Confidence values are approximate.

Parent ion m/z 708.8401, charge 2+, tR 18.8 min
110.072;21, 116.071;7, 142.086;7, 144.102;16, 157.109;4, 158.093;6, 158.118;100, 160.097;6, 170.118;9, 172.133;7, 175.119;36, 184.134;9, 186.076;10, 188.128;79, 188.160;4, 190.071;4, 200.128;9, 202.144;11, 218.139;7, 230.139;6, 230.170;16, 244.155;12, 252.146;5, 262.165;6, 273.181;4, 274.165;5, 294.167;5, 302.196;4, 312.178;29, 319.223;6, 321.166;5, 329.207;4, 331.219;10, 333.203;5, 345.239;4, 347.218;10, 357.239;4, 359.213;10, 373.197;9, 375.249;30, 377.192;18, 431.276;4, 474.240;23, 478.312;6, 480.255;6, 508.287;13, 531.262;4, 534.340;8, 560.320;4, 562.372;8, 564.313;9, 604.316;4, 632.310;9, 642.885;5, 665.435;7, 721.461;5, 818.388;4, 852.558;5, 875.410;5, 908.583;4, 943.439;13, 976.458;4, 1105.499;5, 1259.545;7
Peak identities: y1 +R (175.119); y2 +H (312.178); y8 (943.439); b1 +[TMT6plex]-E (359.213); b2 +D (474.240); b3 +G (531.262); b4 +T (632.310); b5 +W (818.388); b6 +G (875.410); b7 +T (976.458); b8 +E (1105.499); y1-H2O (157.109); y1-NH3 (158.093); y2-H2O (294.167); a1 (331.219); a4 (604.316); imm. H (110.072); intact tag (230.170)
Interpretation: [TMT6plex]-EDGTWGTEHR (firm)
PTMs: a TMT 6/10/11-plex tag on the N-terminus
Monoisotopic mass: 1415.6632 Da
Intensity explained: 29%
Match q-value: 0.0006
Organism: Mus musculus
Neutral mass: 1415.666 Da
Residues the ladder does not order: none

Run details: This one is from Mus musculus. Conditions of this sample: strain: C57BL/6 background; material: tibialis anterior muscle; health: mixed: healthy and Duchenne muscular dystrophy models; time: 16 weeks of age; multiplexed genotypes: wild type, mdx, mdx52 (3 mice each); fraction: IEF fraction 48. The enzyme used for digestion was trypsin. Instrument = Q Exactive; fragmentation = HCD.